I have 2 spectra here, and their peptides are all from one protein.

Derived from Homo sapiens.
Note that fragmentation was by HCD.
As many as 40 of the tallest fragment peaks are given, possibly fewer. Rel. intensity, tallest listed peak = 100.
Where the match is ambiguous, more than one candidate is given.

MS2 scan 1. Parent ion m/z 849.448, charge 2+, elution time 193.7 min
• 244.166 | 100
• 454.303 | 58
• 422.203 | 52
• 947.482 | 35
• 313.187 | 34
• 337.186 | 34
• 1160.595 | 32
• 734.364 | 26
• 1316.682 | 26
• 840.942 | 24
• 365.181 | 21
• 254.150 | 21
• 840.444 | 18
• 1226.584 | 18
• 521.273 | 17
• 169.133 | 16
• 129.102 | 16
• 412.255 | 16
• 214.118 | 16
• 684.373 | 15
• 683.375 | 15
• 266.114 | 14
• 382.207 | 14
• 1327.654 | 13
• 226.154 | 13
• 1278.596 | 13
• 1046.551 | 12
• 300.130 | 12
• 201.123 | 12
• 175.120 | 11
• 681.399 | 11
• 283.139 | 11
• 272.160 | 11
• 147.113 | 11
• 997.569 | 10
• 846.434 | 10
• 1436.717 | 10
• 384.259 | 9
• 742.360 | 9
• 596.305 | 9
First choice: QGPVGVNVTYGGDPIPK [99%]
Assignments:
• 244.166 | 100 y_2
• 454.303 | 58 y_4
• 422.203 | 52 b_5-NH3
• 947.482 | 35 y_9
• 313.187 | 34 int VNV
• 337.186 | 34 ?
• 1160.595 | 32 y_11
• 734.364 | 26 ?
• 1316.682 | 26 y_13
• 840.942 | 24 p-H2O++ isotope
• 365.181 | 21 b_4-NH3
• 254.150 | 21 int GPV
• 840.444 | 18 p-H2O++
• 1226.584 | 18 b_13-H2O
• 521.273 | 17 b_6-NH3
• 169.133 | 16 ?
• 129.102 | 16 y_1-H2O
• 412.255 | 16 ?
• 214.118 | 16 int VN
• 684.373 | 15 ?
• 683.375 | 15 y_7
• 266.114 | 14 b_3-NH3
• 382.207 | 14 b_4
• 1327.654 | 13 ?
• 226.154 | 13 y_2-H2O
• 1278.596 | 13 ?
• 1046.551 | 12 y_10
• 300.130 | 12 ?
• 201.123 | 12 int VT
• 175.120 | 11 ?
• 681.399 | 11 ?
• 283.139 | 11 b_3
• 272.160 | 11 ?
• 147.113 | 11 y_1
• 997.569 | 10 ?
• 846.434 | 10 y_8
• 1436.717 | 10 b_15-H2O
• 384.259 | 9 ?
• 742.360 | 9 ?
• 596.305 | 9 ?

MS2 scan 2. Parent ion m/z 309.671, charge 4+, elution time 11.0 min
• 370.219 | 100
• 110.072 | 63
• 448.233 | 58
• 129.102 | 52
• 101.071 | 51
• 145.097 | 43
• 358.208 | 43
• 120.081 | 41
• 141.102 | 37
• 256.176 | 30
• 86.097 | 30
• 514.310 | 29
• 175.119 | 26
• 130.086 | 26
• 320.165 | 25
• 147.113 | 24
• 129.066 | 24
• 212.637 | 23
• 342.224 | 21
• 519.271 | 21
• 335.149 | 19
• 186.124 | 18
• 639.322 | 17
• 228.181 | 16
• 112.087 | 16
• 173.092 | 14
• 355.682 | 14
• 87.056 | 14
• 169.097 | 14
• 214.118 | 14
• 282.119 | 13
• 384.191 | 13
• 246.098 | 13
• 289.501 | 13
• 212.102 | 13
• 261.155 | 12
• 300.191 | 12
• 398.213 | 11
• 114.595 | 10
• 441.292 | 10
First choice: RVNVGAGSHPNK [99%]
Assignments:
• 370.219 | 100 b_3
• 110.072 | 63 H immonium
• 448.233 | 58 ?
• 129.102 | 52 y_1-H2O
• 101.071 | 51 int GA-CO
• 145.097 | 43 ?
• 358.208 | 43 y_3
• 120.081 | 41 b_2-NH3++
• 141.102 | 37 ?
• 256.176 | 30 b_2
• 86.097 | 30 ?
• 514.310 | 29 ?
• 175.119 | 26 ?
• 130.086 | 26 y_1-NH3
• 320.165 | 25 y_6++
• 147.113 | 24 y_1
• 129.066 | 24 int GA
• 212.637 | 23 ?
• 342.224 | 21 a_3
• 519.271 | 21 ?
• 335.149 | 19 ?
• 186.124 | 18 int VN-CO
• 639.322 | 17 y_6
• 228.181 | 16 a_2
• 112.087 | 16 R-NH3 immonium
• 173.092 | 14 ?
• 355.682 | 14 y_7++
• 87.056 | 14 N immonium
• 169.097 | 14 ?
• 214.118 | 14 int VN
• 282.119 | 13 int GSH
• 384.191 | 13 y_8++
• 246.098 | 13 ?
• 289.501 | 13 ?
• 212.102 | 13 int PN
• 261.155 | 12 y_2
• 300.191 | 12 ?
• 398.213 | 11 ?
• 114.595 | 10 ?
• 441.292 | 10 ?

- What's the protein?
  Filamin-A (FLNA, P21333).